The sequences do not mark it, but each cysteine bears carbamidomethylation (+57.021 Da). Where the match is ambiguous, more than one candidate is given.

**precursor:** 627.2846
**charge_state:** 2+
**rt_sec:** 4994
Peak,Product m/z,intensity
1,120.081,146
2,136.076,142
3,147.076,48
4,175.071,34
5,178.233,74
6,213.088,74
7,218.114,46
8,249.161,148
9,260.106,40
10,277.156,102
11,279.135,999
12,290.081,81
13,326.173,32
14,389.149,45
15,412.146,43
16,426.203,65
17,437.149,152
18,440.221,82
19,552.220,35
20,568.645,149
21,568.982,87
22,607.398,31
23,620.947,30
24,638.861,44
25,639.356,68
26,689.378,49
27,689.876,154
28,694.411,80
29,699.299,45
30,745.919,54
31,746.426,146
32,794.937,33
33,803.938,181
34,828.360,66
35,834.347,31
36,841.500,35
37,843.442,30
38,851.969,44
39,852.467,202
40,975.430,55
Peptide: LYYVCEFPY (confident)
Formula: C62H80N10O16S; Precursor error: +5.7 ppm; Observed mass: 1252.555 Da
Peaks accounted for: immonium F at 120.081 | immonium Y at 136.076 | a2 at 249.161 | internal VC at 260.106 | b2 at 277.156 | y2 at 279.135 | internal CE at 290.081 | internal VCE at 389.149 | y3 at 426.203 | internal CEF at 437.149 | b3 at 440.221 | b6 at 828.360 | b7 at 975.430

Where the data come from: enzyme=trypsin. The instrument was Orbitrap Fusion Lumos, and the fragmentation method was HCD.